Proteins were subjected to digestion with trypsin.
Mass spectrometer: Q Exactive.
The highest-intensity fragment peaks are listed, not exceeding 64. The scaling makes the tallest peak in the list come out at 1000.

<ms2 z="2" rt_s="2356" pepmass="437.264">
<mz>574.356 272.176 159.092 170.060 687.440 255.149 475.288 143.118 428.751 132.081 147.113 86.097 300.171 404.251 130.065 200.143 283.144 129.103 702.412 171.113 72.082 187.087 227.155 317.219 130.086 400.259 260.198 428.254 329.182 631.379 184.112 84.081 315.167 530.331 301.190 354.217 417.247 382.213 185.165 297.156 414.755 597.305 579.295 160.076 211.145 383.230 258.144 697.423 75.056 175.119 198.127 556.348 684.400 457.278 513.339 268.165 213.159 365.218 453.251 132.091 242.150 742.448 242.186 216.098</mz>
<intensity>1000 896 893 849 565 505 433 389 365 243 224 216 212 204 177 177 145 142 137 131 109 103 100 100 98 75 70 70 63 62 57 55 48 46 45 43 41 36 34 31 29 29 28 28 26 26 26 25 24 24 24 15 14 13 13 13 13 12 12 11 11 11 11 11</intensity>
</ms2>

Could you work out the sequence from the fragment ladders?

The uncharged mass of the precursor at m/z 437.264 (2+) is 872.513 Da.

y series (read from the C-terminus; start 19.018, water plus a proton):
y1 147.113: +128.095 = K
y2 260.198: +113.085 = L/I
y3 317.219: +57.021 = G
y4 404.251: +87.032 = S
y5 475.288: +71.037 = A
y6 574.356: +99.068 = V
y7 687.440: +113.084 = L/I
Delta mass, final y ion to intact peptide (MH+): 186.08 = W

The peptide that matches is WLVASGLK, with a calculated mass of 872.512 Da. The steps do not tell L from I, so the letters chosen there are not shown by the ladders.

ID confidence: very high
Identified fragments: imm V 72.08; imm K-NH3 84.08; imm L/I 86.10; y1-H2O 129.10; y1-NH3 130.09; y1 147.11; imm W 159.09; internal LV-CO 185.17; internal LV 213.16; internal ASG 216.10; y2-H2O 242.19; internal VAS 258.14; y2 260.20; a2 272.18; b2 300.17; internal VASG 315.17; y3 317.22; internal ASGL 329.18; y4 404.25; precursor-H2O(2+) 428.25; precursor-NH3(2+) 428.75; y5-H2O 457.28; y5 475.29; y6-H2O 556.35; y6 574.36; y7 687.44
Apparently also in the isolation window: GIATLLER/2 at m/z 436.76, with b2 171.11; y1 175.12; b3 242.15; y3 417.25; y4 530.33; y5 631.38; y6 702.41